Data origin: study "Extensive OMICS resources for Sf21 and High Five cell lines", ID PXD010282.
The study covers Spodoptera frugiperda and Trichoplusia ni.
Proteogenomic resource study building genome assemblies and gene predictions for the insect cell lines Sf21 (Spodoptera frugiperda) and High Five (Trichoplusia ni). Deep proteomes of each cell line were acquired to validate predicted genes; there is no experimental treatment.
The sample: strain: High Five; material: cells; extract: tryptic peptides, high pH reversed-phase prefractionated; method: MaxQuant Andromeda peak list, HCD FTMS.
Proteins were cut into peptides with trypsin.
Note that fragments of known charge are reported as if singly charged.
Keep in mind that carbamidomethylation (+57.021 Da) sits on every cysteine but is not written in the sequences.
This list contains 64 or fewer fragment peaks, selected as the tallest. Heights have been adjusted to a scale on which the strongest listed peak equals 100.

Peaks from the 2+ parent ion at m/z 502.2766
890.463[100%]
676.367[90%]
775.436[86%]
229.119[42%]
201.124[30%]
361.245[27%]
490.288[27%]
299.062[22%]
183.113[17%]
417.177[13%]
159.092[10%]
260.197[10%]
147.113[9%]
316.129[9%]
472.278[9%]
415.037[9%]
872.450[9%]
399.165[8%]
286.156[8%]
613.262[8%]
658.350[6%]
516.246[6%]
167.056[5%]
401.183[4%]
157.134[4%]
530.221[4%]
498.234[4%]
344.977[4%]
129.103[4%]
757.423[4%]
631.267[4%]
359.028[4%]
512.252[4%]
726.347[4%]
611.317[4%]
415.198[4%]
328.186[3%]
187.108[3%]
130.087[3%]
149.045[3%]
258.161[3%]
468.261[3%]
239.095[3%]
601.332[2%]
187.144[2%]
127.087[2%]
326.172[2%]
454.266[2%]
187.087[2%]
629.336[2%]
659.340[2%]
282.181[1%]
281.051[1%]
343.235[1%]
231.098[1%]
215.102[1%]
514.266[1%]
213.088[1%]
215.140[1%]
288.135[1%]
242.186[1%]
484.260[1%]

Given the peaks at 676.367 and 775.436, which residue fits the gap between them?
They sit 99.069 apart, and that matches valine (V) (residue mass 99.068).

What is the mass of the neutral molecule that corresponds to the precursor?
Take the m/z, subtract 1.00728, multiply what remains by 2, and you get 1002.539 Da.

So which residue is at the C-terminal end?
Lysine, symbol K.

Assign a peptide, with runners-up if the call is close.
LDVWETLK [very high, 99%]

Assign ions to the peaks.
y1-H2O: 129.103
y1-NH3: 130.087
y1: 147.113
imm. W: 159.092
internal DV-CO: 187.108
internal TL-CO: 187.144
a2: 201.124
internal ET-H2O: 213.088
internal DV: 215.102
internal TL: 215.140
b2: 229.119
internal ET: 231.098
y2-H2O: 242.186
internal VW-CO: 258.161
y2: 260.197
internal VW: 286.156
internal WE-CO: 288.135
internal WE: 316.129
b3: 328.186
y3-H2O: 343.235
y3: 361.245
internal WET-H2O: 399.165
internal DVW: 401.183
internal VWE: 415.198
internal WET: 417.177
y4-H2O: 472.278
y4: 490.288
b4: 514.266
internal VWET: 516.246
y5-H2O: 658.350
y5-NH3: 659.340
y5: 676.367
b6-H2O: 726.347
y6-H2O: 757.423
y6: 775.436
y7-H2O: 872.450
y7: 890.463